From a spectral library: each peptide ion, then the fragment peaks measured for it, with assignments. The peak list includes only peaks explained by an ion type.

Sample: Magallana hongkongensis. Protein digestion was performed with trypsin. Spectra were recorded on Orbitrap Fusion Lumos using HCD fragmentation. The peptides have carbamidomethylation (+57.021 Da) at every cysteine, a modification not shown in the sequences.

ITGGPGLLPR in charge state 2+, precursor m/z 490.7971
155.08 26 int. GP
175.12 84 y1
187.14 338 a2
197.13 57 b2-H2O
215.14 156 b2
216.10 51 int. TGG
254.15 59 b3-H2O
272.17 132 y2
326.71 268 y6++
355.22 67 y7++
385.26 157 y3
434.26 39 y9++
465.24 38 b6-H2O
555.36 114 y5
652.41 337 y6
766.46 999 y8
849.49 47 y9-H2O
867.50 498 y9
Assignment confidence: 99%